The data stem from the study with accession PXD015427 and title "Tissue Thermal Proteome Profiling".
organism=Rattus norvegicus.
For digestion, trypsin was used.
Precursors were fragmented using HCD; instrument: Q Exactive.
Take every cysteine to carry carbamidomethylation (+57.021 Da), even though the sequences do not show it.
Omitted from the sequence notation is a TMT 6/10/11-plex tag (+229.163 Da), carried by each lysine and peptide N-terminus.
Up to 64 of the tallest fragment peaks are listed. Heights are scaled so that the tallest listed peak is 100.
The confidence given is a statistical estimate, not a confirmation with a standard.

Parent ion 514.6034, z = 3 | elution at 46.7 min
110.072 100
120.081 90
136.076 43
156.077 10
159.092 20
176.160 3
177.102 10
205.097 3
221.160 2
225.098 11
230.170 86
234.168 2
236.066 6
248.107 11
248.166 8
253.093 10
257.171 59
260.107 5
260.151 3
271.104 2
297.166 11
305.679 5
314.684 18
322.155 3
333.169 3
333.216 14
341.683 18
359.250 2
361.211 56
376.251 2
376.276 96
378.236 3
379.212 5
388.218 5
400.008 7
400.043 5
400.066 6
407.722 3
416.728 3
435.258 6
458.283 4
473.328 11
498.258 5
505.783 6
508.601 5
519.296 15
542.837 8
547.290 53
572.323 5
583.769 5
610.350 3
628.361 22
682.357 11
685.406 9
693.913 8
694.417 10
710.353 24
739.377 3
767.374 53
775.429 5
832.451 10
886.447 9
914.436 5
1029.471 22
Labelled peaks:
376.276 → y1+ +K
257.171 → y2++ +H
628.361 → y3+ +D
314.684 → y3++
775.429 → y4+ +F
388.218 → y4++
832.451 → y5+ +G
416.728 → y5++
498.258 → y6++ +Y
361.211 → b1+ +M
547.290 → b2+ +W
710.353 → b3+ +Y
767.374 → b4+ +G
914.436 → b5+ +F
1029.471 → b6+ +D
583.769 → b7++ +H
359.250 → y1-NH3+
610.350 → y3-H2O+
305.679 → y3-H2O++
379.212 → y4-H2O++
407.722 → y5-H2O++
333.216 → a1+
519.296 → a2+
682.357 → a3+
739.377 → a4+
886.447 → a5+
508.601 → precursor-H2O+++
177.102 → internal GF-CO
205.097 → internal GF
225.098 → internal DH-CO
253.093 → internal DH
110.072 → imm. H
120.081 → imm. F
136.076 → imm. Y
159.092 → imm. W
230.170 → tag ion
First choice: MWYGFDHK
Confidence: confident
Mods: only the fixed ones; Monoisotopic mass: 1540.7903 Da; Mass error: -1.2 ppm; Explained intensity: 83%; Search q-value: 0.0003; Observed mass: 1540.788 Da